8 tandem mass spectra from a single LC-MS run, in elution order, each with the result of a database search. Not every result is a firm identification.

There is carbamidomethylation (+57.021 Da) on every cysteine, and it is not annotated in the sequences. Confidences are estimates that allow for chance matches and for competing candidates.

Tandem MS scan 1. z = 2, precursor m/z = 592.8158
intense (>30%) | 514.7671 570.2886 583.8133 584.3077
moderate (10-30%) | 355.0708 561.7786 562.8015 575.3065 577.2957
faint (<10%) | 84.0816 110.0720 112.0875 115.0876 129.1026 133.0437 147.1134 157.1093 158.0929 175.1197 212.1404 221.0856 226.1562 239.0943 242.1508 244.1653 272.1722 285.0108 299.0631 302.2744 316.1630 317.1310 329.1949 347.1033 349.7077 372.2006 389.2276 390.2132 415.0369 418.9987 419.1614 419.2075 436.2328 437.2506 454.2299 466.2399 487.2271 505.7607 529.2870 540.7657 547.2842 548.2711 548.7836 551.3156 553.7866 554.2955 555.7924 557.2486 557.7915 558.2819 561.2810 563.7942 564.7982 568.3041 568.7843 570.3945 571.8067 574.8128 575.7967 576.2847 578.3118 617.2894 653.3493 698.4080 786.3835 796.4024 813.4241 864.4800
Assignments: no assignments
Possible peptides: none found

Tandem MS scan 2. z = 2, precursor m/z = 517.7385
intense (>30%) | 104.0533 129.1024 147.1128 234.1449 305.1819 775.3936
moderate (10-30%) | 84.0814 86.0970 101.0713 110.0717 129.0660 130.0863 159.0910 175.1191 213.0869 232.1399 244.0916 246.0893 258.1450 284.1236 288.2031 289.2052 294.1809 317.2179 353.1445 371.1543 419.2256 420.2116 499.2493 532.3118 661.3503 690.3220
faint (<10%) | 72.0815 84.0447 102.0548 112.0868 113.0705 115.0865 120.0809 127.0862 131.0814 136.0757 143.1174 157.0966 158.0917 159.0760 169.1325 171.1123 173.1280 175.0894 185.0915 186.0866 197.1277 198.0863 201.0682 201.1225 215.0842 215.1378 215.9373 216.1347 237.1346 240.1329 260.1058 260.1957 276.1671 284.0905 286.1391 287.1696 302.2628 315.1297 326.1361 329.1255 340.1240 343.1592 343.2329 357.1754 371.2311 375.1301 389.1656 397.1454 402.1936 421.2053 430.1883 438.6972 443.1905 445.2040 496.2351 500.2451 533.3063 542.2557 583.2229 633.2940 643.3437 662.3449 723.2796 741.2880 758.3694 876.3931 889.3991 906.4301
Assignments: 129.1024 -> y1-H2O | 147.1128 -> y1 | 159.0910 -> W immonium | 294.1809 -> y2 | 371.1543 -> b7²⁺ | 84.0814 -> K-NH3 immonium | 130.0863 -> y1-NH3 | 690.3220 -> y6 | 110.0717 -> H immonium | 159.0760 -> b2 | 131.0814 -> a2 | 120.0809 -> F immonium | 876.3931 -> y7 | 430.1883 -> y7-NH3²⁺ | 741.2880 -> b7 | 496.2351 -> y4 | 438.6972 -> y7²⁺ | 723.2796 -> b7-H2O | 633.2940 -> y5 | 276.1671 -> y2-H2O
Possible peptides:
1) GTWGHSDFK: 75%
Probable second peptide in the scan: GAMNEINASK/2 at m/z 517.75, with 129.0660 -> b2 | 234.1449 -> y2 | 260.1058 -> b3 | 305.1819 -> y3 | 419.2256 -> y4 | 661.3503 -> y6 | 775.3936 -> y7 | 906.4301 -> y8

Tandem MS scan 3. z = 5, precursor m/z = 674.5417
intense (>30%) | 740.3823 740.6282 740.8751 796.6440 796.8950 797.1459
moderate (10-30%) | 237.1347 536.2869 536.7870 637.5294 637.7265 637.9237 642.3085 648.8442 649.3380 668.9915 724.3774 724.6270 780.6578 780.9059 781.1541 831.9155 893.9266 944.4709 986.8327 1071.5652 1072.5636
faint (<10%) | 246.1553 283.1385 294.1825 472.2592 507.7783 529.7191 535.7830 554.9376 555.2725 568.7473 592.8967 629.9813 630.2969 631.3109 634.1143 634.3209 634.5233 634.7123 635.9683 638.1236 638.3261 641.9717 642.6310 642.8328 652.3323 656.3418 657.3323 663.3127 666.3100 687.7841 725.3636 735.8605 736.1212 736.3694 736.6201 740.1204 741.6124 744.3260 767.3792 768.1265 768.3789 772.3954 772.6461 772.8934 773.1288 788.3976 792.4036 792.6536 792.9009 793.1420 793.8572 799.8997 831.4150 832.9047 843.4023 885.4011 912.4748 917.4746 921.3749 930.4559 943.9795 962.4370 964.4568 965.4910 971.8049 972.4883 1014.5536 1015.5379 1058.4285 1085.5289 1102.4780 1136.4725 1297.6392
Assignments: no assignments
Possible peptides: no peptide assigned

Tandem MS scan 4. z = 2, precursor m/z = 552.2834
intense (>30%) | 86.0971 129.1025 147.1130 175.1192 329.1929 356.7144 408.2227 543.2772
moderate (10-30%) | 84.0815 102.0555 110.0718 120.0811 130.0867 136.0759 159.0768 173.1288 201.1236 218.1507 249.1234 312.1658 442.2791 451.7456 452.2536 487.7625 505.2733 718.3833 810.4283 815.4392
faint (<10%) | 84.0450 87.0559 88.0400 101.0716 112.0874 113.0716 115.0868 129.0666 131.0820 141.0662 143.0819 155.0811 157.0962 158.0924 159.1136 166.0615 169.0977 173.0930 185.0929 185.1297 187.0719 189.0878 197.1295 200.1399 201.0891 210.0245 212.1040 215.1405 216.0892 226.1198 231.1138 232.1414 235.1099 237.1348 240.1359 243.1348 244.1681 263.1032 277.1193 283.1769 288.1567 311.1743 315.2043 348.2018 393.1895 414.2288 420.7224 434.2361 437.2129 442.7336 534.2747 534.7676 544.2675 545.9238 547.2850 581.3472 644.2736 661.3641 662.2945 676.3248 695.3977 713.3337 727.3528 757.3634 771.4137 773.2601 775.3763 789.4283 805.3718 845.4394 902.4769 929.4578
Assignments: 356.7144 -> y6²⁺ | 175.1192 -> y1 | 543.2772 -> p-H2O²⁺ | 86.0971 -> L/I immonium | 329.1929 -> y3 | 120.0811 -> F immonium | 487.7625 -> y8²⁺ | 102.0555 -> a1 | 249.1234 -> a2 | 442.2791 -> y4 | 810.4283 -> y7-NH3 | 312.1658 -> y3-NH3 | 112.0874 -> R-NH3 immonium | 348.2018 -> y6-NH3²⁺ | 158.0924 -> y1-NH3 | 84.0450 -> E-H2O immonium | 775.3763 -> b6 | 414.2288 -> y7²⁺ | 662.2945 -> b5 | 929.4578 -> b8 | 757.3634 -> b6-H2O | 88.0400 -> D immonium | 644.2736 -> b5-H2O | 695.3977 -> y6-NH3 | 581.3472 -> y5-NH3 | 277.1193 -> b2 | 87.0559 -> N immonium | 232.1414 -> y2
Possible peptides:
1) EFDNRLPGR: 90%
PTMs: none
Matched intensity: 42%
Bonds covered: 7 of 8
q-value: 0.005
Taxon: Ectocarpus siliculosus
Order not fixed by the main ion series: N4-R5

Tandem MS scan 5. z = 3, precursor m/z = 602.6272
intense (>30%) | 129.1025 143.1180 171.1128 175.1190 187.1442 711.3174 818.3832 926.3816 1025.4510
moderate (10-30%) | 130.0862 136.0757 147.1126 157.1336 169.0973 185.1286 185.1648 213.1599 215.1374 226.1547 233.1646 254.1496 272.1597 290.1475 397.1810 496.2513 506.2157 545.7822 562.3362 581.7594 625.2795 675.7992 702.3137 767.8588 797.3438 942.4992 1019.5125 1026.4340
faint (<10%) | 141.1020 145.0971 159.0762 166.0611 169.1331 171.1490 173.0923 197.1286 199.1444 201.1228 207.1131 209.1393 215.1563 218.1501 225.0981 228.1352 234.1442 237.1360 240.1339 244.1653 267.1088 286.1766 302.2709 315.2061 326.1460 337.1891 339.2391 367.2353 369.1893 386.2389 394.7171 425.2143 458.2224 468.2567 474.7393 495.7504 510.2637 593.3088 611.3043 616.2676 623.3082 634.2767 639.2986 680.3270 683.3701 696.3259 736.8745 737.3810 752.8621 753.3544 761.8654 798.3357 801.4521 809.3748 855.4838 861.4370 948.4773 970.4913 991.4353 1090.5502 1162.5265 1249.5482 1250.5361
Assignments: no assignments
Possible peptides: not identified

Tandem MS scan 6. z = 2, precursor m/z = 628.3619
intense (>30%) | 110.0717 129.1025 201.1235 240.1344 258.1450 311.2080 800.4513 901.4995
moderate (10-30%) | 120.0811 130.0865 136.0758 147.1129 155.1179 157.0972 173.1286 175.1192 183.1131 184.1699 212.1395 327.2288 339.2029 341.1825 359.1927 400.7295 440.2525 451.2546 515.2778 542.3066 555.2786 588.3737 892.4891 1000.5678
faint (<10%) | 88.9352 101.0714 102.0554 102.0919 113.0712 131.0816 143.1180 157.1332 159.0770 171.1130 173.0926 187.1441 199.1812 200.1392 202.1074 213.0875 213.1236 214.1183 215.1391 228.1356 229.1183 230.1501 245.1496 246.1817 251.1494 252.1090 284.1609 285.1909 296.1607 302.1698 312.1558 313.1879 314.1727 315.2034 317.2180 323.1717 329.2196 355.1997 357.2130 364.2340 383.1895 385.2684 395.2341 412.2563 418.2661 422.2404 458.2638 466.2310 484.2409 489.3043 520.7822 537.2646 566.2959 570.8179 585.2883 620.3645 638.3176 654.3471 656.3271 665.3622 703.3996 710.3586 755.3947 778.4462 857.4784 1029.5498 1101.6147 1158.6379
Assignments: 110.0717 -> H immonium | 175.1192 -> y1 | 515.2778 -> y8²⁺ | 136.0758 -> Y immonium | 892.4891 -> y7 | 364.2340 -> b3 | 102.0554 -> E immonium | 778.4462 -> y6 | 199.1812 -> a2 | 665.3622 -> y5 | 566.2959 -> y4 | 1029.5498 -> y8
Possible peptides:
1) LLHNLVYVER: 85%
PTMs: none
Matched intensity: 14%
Bonds covered: 6 of 9
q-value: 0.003
Order not fixed by the main ion series: Y7-E9
Probable second peptide in the scan: VGTVTPDVATAVK/2 at m/z 629.36, with 147.1129 -> y1 | 157.0972 -> b2 | 246.1817 -> y2 | 258.1450 -> b3 | 317.2180 -> y3 | 357.2130 -> b4 | 418.2661 -> y4 | 458.2638 -> b5 | 489.3043 -> y5 | 588.3737 -> y6 | 703.3996 -> y7 | 800.4513 -> y8 | 901.4995 -> y9 | 1000.5678 -> y10 | 1101.6147 -> y11 | 1158.6379 -> y12

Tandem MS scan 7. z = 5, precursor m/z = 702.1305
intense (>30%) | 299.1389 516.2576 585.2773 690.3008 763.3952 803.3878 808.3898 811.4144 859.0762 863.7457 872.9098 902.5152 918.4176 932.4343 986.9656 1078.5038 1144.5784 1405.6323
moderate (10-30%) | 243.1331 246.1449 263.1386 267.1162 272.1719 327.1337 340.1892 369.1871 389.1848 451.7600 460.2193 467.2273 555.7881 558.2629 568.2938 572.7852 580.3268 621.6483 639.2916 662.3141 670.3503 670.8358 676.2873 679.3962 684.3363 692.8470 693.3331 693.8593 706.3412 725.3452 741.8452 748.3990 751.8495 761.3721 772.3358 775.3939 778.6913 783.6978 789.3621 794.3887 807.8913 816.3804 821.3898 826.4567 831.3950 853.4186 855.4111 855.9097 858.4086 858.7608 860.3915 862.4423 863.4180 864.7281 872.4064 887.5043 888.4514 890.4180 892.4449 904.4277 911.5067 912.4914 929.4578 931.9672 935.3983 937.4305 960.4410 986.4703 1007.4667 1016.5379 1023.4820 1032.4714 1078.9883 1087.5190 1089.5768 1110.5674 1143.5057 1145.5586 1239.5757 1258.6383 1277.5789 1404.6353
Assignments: no assignments
Possible peptides: no reliable match

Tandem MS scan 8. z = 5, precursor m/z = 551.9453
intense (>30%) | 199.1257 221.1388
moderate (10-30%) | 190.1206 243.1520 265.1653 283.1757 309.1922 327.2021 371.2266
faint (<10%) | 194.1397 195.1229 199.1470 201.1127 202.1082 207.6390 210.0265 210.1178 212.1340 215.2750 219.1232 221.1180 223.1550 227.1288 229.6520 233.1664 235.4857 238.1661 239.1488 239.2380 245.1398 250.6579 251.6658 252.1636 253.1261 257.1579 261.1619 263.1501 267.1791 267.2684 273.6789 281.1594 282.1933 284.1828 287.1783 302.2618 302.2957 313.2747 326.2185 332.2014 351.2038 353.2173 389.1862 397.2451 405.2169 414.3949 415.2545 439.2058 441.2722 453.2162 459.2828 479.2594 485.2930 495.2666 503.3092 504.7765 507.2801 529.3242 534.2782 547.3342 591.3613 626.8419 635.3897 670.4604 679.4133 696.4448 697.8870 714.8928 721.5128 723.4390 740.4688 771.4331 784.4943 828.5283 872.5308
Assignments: no assignments
Possible peptides: unassigned

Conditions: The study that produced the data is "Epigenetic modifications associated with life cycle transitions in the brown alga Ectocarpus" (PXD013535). Taxon: Ectocarpus siliculosus. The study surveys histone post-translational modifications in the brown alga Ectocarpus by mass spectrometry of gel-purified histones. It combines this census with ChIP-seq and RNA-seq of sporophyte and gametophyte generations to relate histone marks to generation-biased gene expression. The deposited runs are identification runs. Conditions of this sample: strain: Ec32; material: histones from isolated nuclei; extract: acid-extracted histones, SDS-PAGE gel band, protease digest. Protein digestion was performed with trypsin. Tandem mass spectra were obtained on Q Exactive HF-X by means of HCD fragmentation.